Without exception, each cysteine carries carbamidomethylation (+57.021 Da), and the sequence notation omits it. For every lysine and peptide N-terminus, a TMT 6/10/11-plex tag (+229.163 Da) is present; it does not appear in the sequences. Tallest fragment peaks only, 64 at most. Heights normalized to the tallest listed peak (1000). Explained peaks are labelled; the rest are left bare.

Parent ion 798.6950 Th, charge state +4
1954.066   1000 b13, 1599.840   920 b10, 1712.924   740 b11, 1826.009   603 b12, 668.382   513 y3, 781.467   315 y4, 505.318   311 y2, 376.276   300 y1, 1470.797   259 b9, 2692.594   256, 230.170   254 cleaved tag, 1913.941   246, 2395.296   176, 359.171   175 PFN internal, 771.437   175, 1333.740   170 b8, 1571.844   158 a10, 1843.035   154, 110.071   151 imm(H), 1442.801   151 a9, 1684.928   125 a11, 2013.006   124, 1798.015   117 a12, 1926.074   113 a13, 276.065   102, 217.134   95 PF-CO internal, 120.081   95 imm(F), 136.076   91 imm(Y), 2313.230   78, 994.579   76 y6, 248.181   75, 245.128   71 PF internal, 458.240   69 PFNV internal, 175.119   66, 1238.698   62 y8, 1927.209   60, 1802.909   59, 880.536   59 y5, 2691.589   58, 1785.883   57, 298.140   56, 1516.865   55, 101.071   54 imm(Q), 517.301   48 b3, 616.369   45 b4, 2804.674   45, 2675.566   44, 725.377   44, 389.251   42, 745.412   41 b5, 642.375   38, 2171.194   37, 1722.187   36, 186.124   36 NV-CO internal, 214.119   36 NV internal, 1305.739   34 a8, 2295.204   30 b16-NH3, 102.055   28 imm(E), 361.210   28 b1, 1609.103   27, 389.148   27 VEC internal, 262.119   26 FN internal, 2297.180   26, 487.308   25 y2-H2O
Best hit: MGVVECAKHELLQPFNVLYEK [very high]
Mods: only the fixed ones
Chemical formula: C137[13C]12H238N31[15N]3O38S2
Theoretical neutral mass: 3190.7491 Da
Mass error: +0.6 ppm
Intensity explained: 78%

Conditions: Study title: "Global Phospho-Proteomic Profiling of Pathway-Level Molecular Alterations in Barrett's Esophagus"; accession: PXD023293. The sample under study is from Homo sapiens. Conditions of this sample: material: esophageal biopsy; multiplexed: Barrett's esophagus, paired adjacent normal and non-Barrett's control biopsies. Digestion of the proteins employed trypsin. The instrument was Q Exactive HF-X. Note that fragments of known charge are reported as if singly charged.